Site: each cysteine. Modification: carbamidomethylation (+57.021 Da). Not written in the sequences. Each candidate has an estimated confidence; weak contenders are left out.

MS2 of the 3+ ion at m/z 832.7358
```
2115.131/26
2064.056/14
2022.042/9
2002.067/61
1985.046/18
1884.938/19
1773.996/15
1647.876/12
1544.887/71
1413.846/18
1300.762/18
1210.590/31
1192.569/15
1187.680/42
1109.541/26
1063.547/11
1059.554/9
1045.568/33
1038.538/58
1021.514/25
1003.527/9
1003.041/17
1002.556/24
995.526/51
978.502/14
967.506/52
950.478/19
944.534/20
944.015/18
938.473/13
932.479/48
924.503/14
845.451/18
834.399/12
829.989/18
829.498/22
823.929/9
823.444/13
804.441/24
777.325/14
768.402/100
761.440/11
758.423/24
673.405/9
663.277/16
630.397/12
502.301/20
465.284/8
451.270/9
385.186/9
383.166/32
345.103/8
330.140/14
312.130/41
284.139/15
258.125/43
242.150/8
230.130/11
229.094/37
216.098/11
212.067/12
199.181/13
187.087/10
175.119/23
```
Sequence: no confident match
Neutral mass: 2495.186 Da

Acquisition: Sample: Enterobacter cloacae. Recorded for this sample: strain: ATCC 23355; material: cell lysate; extract: streptavidin enrichment of click-labelled proteins. Digestion protease: trypsin. Spectrometer: Q Exactive Plus. Peaks come from MaxQuant's processed lists, in which most multiply charged fragments are given as 1+.